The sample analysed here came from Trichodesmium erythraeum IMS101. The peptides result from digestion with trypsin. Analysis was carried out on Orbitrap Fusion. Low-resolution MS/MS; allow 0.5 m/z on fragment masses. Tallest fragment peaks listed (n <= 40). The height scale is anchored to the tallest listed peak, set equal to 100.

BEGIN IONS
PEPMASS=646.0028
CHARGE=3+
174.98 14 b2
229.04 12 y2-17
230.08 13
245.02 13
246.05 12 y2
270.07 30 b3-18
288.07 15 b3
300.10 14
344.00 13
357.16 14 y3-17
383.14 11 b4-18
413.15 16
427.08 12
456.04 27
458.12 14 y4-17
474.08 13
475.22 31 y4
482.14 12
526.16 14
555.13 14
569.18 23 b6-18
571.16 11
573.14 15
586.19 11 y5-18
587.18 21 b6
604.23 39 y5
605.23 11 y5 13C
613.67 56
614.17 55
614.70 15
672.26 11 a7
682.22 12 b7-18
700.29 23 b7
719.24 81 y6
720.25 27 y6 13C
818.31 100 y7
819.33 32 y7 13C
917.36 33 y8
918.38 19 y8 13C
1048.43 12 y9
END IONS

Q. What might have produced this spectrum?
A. SSIIDALSTMVVDETQVK
How sure: very strong
Not ruled out: none close

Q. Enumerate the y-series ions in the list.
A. y2, y4, y5, y6, y7, y8 and y9.

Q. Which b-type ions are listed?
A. b2, b3, b6 and b7.

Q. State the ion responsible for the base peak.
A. That peak, m/z 818.31, is y7: the last 7 residues (VDETQVK), charge 1+.